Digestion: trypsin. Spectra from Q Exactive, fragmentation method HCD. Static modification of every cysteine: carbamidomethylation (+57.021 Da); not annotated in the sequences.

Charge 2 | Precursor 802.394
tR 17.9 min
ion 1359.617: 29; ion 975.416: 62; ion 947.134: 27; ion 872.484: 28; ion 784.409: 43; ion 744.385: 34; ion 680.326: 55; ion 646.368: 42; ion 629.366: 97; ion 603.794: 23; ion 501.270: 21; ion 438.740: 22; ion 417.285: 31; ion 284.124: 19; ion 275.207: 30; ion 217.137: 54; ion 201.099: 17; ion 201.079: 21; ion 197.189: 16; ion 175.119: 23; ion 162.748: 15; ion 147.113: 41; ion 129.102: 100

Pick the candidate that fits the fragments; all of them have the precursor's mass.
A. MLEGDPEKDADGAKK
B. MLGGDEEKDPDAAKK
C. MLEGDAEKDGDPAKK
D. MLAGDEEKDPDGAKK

B, which is MLGGDEEKDPDAAKK. Counting the matched b and y ions gives 4 for A, 10 for B, 4 for C and 4 for D.

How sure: high
Peak annotations: 147.113 y1, 275.207 y2, 417.285 y4, 629.366 y6, 744.385 y7, 872.484 y8, 501.270 y9 2+, 1359.617 y13, 680.326 y13 2+, 975.416 b9, 129.102 y1-H2O, 217.137 a2, 284.124 PDA internal